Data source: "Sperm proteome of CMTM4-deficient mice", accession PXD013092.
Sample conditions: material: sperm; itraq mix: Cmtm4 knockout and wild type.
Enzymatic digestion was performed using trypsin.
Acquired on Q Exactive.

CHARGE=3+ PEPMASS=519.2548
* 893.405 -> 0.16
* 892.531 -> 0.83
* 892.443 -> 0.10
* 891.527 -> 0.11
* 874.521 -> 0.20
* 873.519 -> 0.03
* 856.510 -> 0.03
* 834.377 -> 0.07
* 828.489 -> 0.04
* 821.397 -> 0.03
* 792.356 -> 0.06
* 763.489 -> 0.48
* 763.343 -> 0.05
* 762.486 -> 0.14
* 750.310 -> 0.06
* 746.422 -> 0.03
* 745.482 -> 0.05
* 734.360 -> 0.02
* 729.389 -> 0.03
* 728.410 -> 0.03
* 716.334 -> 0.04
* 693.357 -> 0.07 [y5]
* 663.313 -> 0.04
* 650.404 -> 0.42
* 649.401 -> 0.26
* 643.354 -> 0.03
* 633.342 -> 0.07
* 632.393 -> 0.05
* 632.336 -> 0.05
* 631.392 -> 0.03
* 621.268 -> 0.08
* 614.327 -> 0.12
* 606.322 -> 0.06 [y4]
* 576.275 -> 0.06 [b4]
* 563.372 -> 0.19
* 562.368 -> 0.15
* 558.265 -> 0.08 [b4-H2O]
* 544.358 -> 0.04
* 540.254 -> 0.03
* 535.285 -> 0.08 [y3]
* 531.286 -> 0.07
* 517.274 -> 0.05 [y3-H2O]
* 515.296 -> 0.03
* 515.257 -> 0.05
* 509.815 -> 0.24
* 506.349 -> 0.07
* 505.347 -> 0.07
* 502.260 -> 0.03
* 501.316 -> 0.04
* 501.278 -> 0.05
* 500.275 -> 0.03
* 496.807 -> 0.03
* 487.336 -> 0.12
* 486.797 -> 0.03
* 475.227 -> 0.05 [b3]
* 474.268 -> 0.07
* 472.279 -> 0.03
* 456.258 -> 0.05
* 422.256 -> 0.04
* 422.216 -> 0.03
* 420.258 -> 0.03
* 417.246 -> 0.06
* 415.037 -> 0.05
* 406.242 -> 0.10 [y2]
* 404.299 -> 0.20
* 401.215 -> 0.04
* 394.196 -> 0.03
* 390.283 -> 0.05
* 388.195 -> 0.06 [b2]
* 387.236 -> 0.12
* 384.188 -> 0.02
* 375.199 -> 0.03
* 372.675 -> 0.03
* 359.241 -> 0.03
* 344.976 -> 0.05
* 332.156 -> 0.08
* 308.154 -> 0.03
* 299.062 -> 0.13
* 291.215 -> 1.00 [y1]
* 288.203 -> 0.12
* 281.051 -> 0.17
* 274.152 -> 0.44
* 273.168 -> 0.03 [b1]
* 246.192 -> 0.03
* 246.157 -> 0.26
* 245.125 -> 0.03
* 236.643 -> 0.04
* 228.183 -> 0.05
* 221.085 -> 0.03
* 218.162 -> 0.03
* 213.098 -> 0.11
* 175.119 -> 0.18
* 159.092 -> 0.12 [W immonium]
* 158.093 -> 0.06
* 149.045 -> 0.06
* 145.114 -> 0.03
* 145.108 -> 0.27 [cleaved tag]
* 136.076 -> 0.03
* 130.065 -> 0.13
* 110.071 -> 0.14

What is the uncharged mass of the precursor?
1554.743 Da, from (m/z − 1.00728) × 3.

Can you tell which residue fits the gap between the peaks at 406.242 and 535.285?
The observed gap, 129.043, agrees with the residue mass of glutamate (E), 129.043.

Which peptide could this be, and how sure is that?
{"[+144.1021]-QDSTWTSAEDK[+144.1021]": 0.99}

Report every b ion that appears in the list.
b1, b2, b3 and b4.

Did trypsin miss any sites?
Zero missed sites.

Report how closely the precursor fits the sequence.
Compared with the calculated m/z (519.2541), the error amounts to +1.3 ppm.